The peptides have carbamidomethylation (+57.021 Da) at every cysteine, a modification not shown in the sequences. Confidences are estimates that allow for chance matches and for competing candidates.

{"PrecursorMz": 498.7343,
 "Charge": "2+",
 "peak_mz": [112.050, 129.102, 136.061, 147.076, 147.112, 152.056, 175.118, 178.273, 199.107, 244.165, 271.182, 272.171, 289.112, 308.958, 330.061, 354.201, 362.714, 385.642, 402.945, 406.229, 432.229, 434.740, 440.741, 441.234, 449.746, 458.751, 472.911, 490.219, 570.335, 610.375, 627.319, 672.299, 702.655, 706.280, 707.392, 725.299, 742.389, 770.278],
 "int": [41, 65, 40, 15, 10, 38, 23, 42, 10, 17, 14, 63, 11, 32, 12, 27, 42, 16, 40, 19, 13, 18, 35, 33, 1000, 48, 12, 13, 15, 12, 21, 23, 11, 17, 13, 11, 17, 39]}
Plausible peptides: {"SSNS(ph)LRPR": "high, 99%"}
PTMs: phosphorylation on S4 | Share of listed intensity explained: 65% | Bonds covered: 4 of 7 | Neutral mass: 995.454 Da | Order not shown by the fragments: S1-N3, L5-R6
Fragment ions:
y1	175.118
y2	272.171
y4++	271.182
b3	289.112
b6	725.299
y5-H3PO4	610.375
y6-H3PO4++	362.714
y7-H3PO4++	406.229
b6-H3PO4	627.319
a2	147.076
parent-H3PO4++	449.746
parent-NH3++	490.219

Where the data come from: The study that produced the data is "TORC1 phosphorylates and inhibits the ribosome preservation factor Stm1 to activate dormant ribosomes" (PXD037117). The study covers Saccharomyces cerevisiae and Homo sapiens. Acquisition was done on Orbitrap Fusion Lumos.